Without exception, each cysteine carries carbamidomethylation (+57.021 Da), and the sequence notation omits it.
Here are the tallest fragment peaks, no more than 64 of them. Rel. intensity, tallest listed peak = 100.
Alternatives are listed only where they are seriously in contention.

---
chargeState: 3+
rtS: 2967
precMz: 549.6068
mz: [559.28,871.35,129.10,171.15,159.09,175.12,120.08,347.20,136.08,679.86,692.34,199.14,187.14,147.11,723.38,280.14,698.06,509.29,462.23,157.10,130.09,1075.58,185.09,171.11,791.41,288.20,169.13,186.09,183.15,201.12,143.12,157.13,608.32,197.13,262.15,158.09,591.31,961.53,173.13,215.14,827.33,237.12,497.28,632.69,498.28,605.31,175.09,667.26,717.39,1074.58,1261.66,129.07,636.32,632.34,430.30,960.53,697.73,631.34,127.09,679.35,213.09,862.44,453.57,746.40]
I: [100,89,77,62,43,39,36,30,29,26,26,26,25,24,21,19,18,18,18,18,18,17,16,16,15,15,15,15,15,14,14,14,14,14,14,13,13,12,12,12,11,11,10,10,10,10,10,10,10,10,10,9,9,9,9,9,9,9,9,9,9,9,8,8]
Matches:
#1 TPDELQTAVEEMKR (90%)
Precursor mass error: +0.3 ppm
Bond coverage: 4 of 13
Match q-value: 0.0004
Protein match: Dystrophin (Dmd, P11531)
Protein positions: 1191-1204
Neutral mass: 1645.799 Da
Peak assignments:
y1-NH3	158.09
a2	171.11
y1	175.12
y5	692.34
y6	791.41
y7	862.44

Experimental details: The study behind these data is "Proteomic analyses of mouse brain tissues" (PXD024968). Taxonomy: Mus musculus. The protease here was trypsin. These are HCD spectra acquired on Q Exactive HF.